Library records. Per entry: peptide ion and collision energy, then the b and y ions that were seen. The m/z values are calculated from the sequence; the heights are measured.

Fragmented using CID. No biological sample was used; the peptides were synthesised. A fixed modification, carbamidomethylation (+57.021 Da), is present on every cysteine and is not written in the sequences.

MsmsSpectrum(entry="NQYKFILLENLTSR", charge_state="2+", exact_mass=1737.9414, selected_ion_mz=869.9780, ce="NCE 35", Mz=[1205.69,945.54,1058.62,832.45,719.37,748.93,1333.78,590.33,406.17,794.42,681.34,1020.59,907.50,1496.85,667.40,1149.63,363.20,812.96,476.28,534.27,1376.76,1477.80,1263.67,262.15,1564.84,632.34,603.35,575.32,454.26,243.11,473.27,688.88,416.73], rel_int=[100,80,66,52,40,29,28,24,23,22,19,16,16,15,10,9,5,5,4,4,3,2,2,2,1,1,1,1,1,1,1,1,1], label=["y10","y8","y9","y7","y6","y12(2+)","y11","y5","b3","b6","b5","b8","b7","y12","y11(2+)","b9","y3","y13(2+)","y4","b4","b11","b12","b10","y2","b13","b10(2+)","y10(2+)","b9(2+)","b7(2+)","b2","y8(2+)","b11(2+)","y7(2+)"])

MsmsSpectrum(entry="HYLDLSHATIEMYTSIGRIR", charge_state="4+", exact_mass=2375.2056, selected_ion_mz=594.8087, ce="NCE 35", Mz=[755.91,720.39,549.96,616.66,692.70,529.24,669.86,433.71,613.32,576.30,747.06,469.23,519.75,729.36,301.13,548.80,644.98,578.97,867.95,588.28,640.82,642.32,559.26,697.01,701.44,982.01,614.41,706.34,787.87,480.59,501.33,734.71,655.01,483.28,504.27,234.49,802.49,414.21,471.23,924.49,444.30,866.42,365.18,175.12,427.55,384.53,401.75,321.67,351.22,1045.01,288.20,251.17,938.45,268.17,838.39,409.22,366.20,307.71,289.48,322.52,205.47,937.45,313.16,1225.64,881.91,265.12,966.96,1038.50,1038.55,1101.55,1338.72,1151.58], rel_int=[100,95,57,49,49,37,32,27,27,22,21,20,20,18,17,17,16,15,14,13,11,10,8,8,8,8,6,6,6,5,5,5,5,4,4,3,3,3,3,3,2,2,2,2,2,2,2,1,1,1,1,1,1,1,1,1,1,1,1,1,1,1,1,1,1,1,1,1,1,1,1,1], label=["y13(2+)","y12(2+)","y14(3+)","y16(3+)","y18(3+)","b4","y11(2+)","b7(2+)","y10(2+)","b10(2+)","y19(3+)","b8(2+)","b9(2+)","b6","b2","y9(2+)","b17(3+)","y15(3+)","y15(2+)","b15(3+)","b11(2+)","b5","b14(3+)","b18(3+)","y6","y17(2+)","y5","b12(2+)","b13(2+)","y12(3+)","y4","b19(3+)","y17(3+)","y8(2+)","y13(3+)","y6(3+)","y7","b3","b12(3+)","y16(2+)","y3","b7","b6(2+)","y1","b11(3+)","b10(3+)","y7(2+)","b5(2+)","y6(2+)","b18(2+)","y2","y4(2+)","b16(2+)","y7(3+)","b14(2+)","y10(3+)","y9(3+)","y5(2+)","b7(3+)","y8(3+)","y5(3+)","b8","b8(3+)","y10","b15(2+)","b4(2+)","b17(2+)","b9","y18(2+)","b19(2+)","y11","b10"])

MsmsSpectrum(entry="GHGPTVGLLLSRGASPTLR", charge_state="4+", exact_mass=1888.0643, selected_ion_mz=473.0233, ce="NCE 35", Mz=[529.31,416.74,585.85,565.67,514.31,360.20,486.30,390.90,439.59,658.88,719.38,450.21,573.34,429.25,623.36,702.39,516.80,351.20,701.39,549.28,447.61,428.60,594.85,606.30,243.66,832.47,720.44,415.91,287.17,572.32,286.50,670.90,644.37,546.66,389.25,353.21,175.08,175.12,500.95,288.20,275.14,252.11,480.63,322.69,848.00,315.51,195.09,195.13,349.16,468.60,857.50,473.28,945.55,1032.58,1057.61,857.98,819.49,801.44], rel_int=[100,99,46,29,26,25,25,24,23,21,19,17,17,16,15,13,12,11,11,11,11,10,10,9,9,8,8,8,7,7,7,7,6,4,4,3,3,3,3,3,2,2,2,1,1,1,1,1,1,1,1,1,1,1,1,1,1,1], label=["y10(2+)","b9(2+)","y11(2+)","y17(3+)","y15(3+)","b8(2+)","y4","y11(3+)","b14(3+)","b14(2+)","b8","b5","y5","y8(2+)","b13(2+)","b15(2+)","b11(2+)","y7(2+)","y7","b6","y13(3+)","y12(3+)","b12(2+)","b7","y4(2+)","b9","y14(2+)","b13(3+)","y5(2+)","b18(3+)","y8(3+)","y13(2+)","y6","y16(3+)","y3","y10(3+)","b4(2+)","y1","b16(3+)","y2","b6(2+)","b3","y14(3+)","y6(2+)","y17(2+)","y9(3+)","b2","y3(2+)","b4","b15(3+)","y8","b10(2+)","b10","b11","y10","b18(2+)","y16(2+)","b17(2+)"])

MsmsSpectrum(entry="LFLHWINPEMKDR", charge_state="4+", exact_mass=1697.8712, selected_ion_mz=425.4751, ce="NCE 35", Mz=[480.25,529.27,594.80,442.55,275.14,261.16,501.76,388.19,445.21,575.81,511.28,511.30,663.32,549.28,418.24,175.12,924.51,462.76,290.15,256.15,405.74,349.19,775.38,508.93,810.47,697.38,374.24,889.42,678.32,297.14,209.62,259.13,470.58,641.33,719.87,705.37,1002.50,762.89,1021.56,140.09,793.40,1150.60], rel_int=[100,77,13,10,8,5,4,4,3,2,2,2,2,1,1,1,1,1,1,1,1,1,1,1,1,1,1,1,1,1,1,1,1,1,1,1,1,1,1,1,1,1], label=["y11(3+)","y12(3+)","y9(2+)","y10(3+)","y4(2+)","b2","y8(2+)","y6(2+)","y7(2+)","b9(2+)","b8(2+)","b4","y10(2+)","y4","y3","y1","b7","b7(2+)","y2","b4(2+)","b6(2+)","b5(2+)","y6","b12(3+)","b6","b5","b3","y7","y5","y7(3+)","y3(2+)","y6(3+)","b11(3+)","b10(2+)","y11(2+)","b11(2+)","y8","b12(2+)","b8","y3(3+)","y12(2+)","b9"])

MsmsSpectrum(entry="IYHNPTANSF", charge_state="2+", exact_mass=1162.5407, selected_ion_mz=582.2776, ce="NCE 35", Mz=[499.74,797.39,911.44,726.36,253.12,528.26,636.30,998.47,414.21,367.16,750.34,438.20,456.22,887.40,399.20,277.15,166.09,539.25,525.74,625.31,1050.46,444.20,363.68,313.16], rel_int=[100,65,62,41,39,37,28,23,16,16,11,10,9,6,6,5,5,4,4,3,1,1,1,1], label=["b9(2+)","b7","b8","b6","y2","b4","y6","b9","b3","y3","y7","y4","b8(2+)","y8","b7(2+)","b2","y1","y5","y9(2+)","b5","y9","y8(2+)","b6(2+)","b5(2+)"])